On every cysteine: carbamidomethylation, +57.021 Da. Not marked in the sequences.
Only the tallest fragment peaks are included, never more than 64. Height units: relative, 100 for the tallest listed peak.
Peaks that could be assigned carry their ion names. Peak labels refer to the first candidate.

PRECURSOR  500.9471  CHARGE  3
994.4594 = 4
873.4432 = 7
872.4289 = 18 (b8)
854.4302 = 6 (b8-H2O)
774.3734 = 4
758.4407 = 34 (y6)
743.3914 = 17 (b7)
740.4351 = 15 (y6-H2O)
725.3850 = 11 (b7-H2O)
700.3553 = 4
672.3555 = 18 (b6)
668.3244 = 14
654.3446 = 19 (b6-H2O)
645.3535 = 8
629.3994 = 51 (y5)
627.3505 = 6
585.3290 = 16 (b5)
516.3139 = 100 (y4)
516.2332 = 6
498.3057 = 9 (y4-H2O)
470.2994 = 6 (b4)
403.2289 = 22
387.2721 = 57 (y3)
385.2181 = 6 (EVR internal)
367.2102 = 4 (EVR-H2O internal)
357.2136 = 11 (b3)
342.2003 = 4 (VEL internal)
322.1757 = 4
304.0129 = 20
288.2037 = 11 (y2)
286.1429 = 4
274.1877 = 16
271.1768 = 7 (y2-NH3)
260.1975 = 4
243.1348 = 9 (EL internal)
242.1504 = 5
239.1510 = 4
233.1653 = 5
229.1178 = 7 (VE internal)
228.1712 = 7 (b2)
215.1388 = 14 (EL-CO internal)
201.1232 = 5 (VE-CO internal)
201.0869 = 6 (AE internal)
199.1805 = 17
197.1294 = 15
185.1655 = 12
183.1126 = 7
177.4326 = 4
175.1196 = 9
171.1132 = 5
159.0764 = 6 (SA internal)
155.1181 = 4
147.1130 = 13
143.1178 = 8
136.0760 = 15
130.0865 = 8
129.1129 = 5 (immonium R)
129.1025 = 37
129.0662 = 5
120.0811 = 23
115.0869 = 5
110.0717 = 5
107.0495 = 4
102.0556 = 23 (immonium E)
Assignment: KVELDSAEIEVRI (99%)
Elemental formula: C65H113N17O23
Calculated mass: 1499.8195 Da
Explained intensity: 60%
Bond coverage: 10 of 12
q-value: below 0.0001
Protein match: N5-carboxyaminoimidazole ribonucleotide mutase (purE, A0AAI8MLA5)
Organism: Helicobacter cinaedi

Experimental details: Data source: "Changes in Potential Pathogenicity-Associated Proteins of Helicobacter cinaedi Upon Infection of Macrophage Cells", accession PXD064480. Species sampled: Helicobacter cinaedi CCUG 18818 = ATCC BAA-847. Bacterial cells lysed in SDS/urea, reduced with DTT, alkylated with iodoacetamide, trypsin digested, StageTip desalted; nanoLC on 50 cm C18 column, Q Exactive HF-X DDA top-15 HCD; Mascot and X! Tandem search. Conditions of this sample: strain: ATCC BAA-847. Digestion: trypsin.